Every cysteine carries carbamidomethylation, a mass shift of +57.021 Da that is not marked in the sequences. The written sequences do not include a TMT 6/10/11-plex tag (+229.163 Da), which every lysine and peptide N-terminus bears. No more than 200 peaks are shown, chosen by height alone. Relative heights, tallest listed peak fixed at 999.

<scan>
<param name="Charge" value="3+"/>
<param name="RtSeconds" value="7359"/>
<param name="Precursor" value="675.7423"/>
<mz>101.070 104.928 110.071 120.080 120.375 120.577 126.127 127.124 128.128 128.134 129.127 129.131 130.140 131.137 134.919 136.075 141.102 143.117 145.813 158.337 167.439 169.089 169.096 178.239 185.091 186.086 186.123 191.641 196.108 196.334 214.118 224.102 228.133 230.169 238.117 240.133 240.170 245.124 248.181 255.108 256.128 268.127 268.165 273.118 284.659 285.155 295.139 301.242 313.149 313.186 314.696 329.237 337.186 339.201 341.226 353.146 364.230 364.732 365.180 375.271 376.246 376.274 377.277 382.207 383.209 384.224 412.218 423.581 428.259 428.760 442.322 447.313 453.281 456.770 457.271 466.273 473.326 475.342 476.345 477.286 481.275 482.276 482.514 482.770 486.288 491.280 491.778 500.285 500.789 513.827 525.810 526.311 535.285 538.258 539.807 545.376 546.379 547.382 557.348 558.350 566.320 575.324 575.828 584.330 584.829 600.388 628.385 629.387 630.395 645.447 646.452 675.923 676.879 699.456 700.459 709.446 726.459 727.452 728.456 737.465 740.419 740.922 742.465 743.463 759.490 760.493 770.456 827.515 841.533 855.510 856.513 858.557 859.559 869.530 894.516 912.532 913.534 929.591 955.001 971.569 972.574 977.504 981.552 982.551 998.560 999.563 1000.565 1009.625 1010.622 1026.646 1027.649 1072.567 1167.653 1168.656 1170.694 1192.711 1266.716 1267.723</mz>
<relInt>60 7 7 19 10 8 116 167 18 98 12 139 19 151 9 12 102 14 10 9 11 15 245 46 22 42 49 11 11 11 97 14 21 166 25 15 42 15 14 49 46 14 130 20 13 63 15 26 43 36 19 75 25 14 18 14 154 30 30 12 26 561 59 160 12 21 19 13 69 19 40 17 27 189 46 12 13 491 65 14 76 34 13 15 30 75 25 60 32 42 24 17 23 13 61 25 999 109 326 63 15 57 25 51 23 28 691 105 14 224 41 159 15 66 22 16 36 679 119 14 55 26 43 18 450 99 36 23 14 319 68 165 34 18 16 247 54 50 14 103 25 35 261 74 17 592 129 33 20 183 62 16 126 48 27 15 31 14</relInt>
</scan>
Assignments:
| m/z | ion |
|---|---|
| 376.274 | y1 |
| 475.342 | y2 |
| 546.379 | y3 |
| 645.447 | y4 |
| 759.490 | y5 |
| 858.557 | y6 |
| 929.591 | y7 |
| 1026.646 | y8 |
| 513.827 | y8++ |
| 1170.694 | y10 |
| 329.237 | b1 |
| 442.322 | b2 |
| 557.348 | b3 |
| 628.385 | b4 |
| 727.452 | b5 |
| 855.510 | b6 |
| 912.532 | b7 |
| 999.563 | b8 |
| 1167.653 | b10 |
| 1266.716 | b11 |
| 742.465 | y5-NH3 |
| 841.533 | y6-NH3 |
| 1009.625 | y8-NH3 |
| 709.446 | b5-H2O |
| 894.516 | b7-H2O |
| 981.552 | b8-H2O |
| 301.242 | a1 |
| 600.388 | a4 |
| 699.456 | a5 |
| 827.515 | a6 |
| 971.569 | a8 |
| 141.102 | internal-PA-CO |
| 169.096 | internal-PA |
| 185.091 | internal-SP |
| 186.086 | internal-QG |
| 186.123 | internal-VN-CO |
| 214.118 | internal-VN |
| 228.133 | internal-VQ |
| 238.117 | internal-SPA-H2O |
| 255.108 | internal-QGS-H2O |
| 256.128 | internal-SPA |
| 268.165 | internal-PAV |
| 273.118 | internal-QGS |
| 285.155 | internal-VQG |
| 313.149 | internal-GSPA |
| 313.186 | internal-VNV |
| 382.207 | internal-PAVN |
| 384.224 | internal-AVNV |
| 481.275 | internal-PAVNV |
| 101.070 | imm(Q) |
| 230.169 | intact tag |
| 126.127 | tag reporter |
| 127.124 | tag reporter |
| 128.128 | tag reporter |
| 128.134 | tag reporter |
| 129.127 | tag reporter |
| 129.131 | tag reporter |
| 130.140 | tag reporter |
| 131.137 | tag reporter |
| 377.277 | y1 iso1 |
| 383.209 | internal-PAVN iso1 |
| 476.345 | y2 iso1 |
| 482.276 | internal-PAVNV iso1 |
| 547.382 | y3 iso1 |
| 558.350 | b3 iso1 |
| 629.387 | b4 iso1 |
| 630.395 | b4 iso2 |
| 646.452 | y4 iso1 |
| 700.459 | a5 iso1 |
| 728.456 | b5 iso1 |
| 743.463 | y5-NH3 iso1 |
| 760.493 | y5 iso1 |
| 856.513 | b6 iso1 |
| 859.559 | y6 iso1 |
| 913.534 | b7 iso1 |
| 972.574 | a8 iso1 |
| 982.551 | b8-H2O iso1 |
| 1000.565 | b8 iso1 |
| 1010.622 | y8-NH3 iso1 |
| 1027.649 | y8 iso1 |
| 1168.656 | b10 iso1 |
| 1267.723 | b11 iso1 |
Best match: VLDAVQGSPAVNVAVK (very high)
Modifications: only the fixed ones | Elemental formula: C85[13C]8H159N21[15N]2O26 | Theoretical neutral mass: 2024.2036 Da | Precursor mass error: +0.7 ppm | Matched intensity: 83% | Protein: Transthyretin (TTR, M3WEV9) | Residues: 35-50 | Observed mass: 2024.205 Da | Residues whose order the peaks leave open: none

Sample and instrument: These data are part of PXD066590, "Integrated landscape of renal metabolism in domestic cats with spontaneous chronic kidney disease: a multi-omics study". Taxon: Felis catus. Sample conditions: material: kidney cortex. The peptides result from digestion with trypsin. Data acquired on Orbitrap Fusion Lumos.